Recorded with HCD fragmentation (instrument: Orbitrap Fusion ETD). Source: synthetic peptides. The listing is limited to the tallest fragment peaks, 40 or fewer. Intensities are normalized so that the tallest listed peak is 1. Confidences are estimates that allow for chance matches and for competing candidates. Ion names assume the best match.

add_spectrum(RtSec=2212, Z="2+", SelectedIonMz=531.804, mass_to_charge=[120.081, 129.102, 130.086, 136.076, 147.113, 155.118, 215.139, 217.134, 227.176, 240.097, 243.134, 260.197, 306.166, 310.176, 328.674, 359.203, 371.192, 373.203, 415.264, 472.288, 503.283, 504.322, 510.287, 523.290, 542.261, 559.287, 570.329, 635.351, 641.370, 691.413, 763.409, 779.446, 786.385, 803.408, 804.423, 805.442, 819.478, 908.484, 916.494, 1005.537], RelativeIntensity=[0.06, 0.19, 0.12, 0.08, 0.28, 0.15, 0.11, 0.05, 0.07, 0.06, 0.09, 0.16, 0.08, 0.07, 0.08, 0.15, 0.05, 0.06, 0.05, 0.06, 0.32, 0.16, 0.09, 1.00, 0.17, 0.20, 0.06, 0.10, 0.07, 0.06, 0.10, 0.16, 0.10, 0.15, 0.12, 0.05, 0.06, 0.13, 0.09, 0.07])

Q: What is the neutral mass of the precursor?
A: Applying (m/z − 1.00728) × 2 yields 1061.593 Da.

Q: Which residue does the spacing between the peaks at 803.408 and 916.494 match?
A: The two peaks differ by 113.086; this matches leucine or isoleucine (L/I), residue mass 113.084.

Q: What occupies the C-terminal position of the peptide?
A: K = lysine.

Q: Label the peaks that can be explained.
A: 120.081 is Imm-F, 129.102 is y(1)-H2O, 130.086 is y(1)-NH3, 147.113 is y(1), 155.118 is b(1), 260.197 is y(2), 328.674 is b(5)++, 504.322 is y(4), 523.290 is prec-NH3++, 542.261 is b(4)-NH3, 559.287 is b(4), 779.446 is y(6), 786.385 is b(6)-NH3, 803.408 is b(6), 908.484 is y(7), 916.494 is b(7)

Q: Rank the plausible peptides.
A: (+26.02)-KEFQPFLK, 90%

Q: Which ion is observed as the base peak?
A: At m/z 523.290: prec-NH3++, corresponding to the whole peptide after loss of ammonia.

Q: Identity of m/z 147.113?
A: Ion y(1) is the peak at m/z 147.113: the last residue (K), charge 1+.